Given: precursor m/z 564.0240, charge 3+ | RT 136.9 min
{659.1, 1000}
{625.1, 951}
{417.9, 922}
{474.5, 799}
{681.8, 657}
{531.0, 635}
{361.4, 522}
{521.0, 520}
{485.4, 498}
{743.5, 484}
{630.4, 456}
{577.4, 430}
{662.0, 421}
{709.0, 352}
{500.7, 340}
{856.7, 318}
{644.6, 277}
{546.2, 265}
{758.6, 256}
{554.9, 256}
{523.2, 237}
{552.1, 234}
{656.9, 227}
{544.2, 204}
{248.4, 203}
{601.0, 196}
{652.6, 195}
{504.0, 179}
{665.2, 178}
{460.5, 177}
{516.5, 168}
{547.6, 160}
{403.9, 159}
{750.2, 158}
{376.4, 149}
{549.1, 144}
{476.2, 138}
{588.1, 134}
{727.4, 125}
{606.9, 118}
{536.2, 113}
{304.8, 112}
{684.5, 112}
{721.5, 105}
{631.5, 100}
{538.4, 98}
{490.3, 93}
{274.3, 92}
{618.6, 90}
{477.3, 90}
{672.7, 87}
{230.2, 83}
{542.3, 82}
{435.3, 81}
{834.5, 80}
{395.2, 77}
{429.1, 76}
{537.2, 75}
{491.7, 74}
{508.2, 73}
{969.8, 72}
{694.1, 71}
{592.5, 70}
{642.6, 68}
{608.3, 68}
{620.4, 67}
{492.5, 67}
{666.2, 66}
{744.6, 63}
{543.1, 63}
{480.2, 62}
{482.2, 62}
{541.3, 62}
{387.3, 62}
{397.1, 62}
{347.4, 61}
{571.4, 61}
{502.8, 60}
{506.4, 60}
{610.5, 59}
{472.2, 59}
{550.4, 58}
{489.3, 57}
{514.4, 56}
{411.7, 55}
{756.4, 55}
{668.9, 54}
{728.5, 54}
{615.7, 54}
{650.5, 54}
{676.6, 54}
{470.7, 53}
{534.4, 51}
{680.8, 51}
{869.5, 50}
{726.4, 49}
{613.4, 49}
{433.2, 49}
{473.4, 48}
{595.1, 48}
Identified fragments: 274.3 y2 +VR, 387.3 y3 +L, 516.5 y4 +E, 630.4 y5 +N, 743.5 y6 +L, 856.7 y7 +I, 429.1 y7(2+), 969.8 y8 +L, 485.4 y8(2+), 542.3 y9(2+) +L, 577.4 y10(2+) +A, 608.3 b4, 304.8 b4(2+), 721.5 b5 +L, 361.4 b5(2+), 834.5 b6 +L, 417.9 b6(2+), 474.5 b7(2+) +I, 531.0 b8(2+) +L, 588.1 b9(2+) +N, 652.6 b10(2+) +E, 709.0 b11(2+) +L, 758.6 b12(2+) +V, 631.5 y5 M+1, 744.6 y6 M+1
First choice: [+229.1629]-IHGALLILNELVR (high)
Mods: a TMT 6/10/11-plex tag on the N-terminus; Monoisotopic mass: 1689.0504 Da; Precursor error: -0.1 ppm; Bond coverage: 10 of 12; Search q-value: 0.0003; Species: Homo sapiens; Order not fixed by the main ion series: I1-G3

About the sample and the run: Sample from Homo sapiens. Sample conditions: material: cells; health: high grade serous ovarian cancer; extract: acetyl-lysine peptide enrichment (acetylome); multiplexed conditions: cell line pairs (platinum-sensitive and resistant), carboplatin 8 h, 24 h or vehicle, plus bridge channel. Peptides were produced with trypsin as the protease. Which instrument and fragmentation? Orbitrap Fusion and CID. The fragment scans are low resolution (about ±0.5 m/z).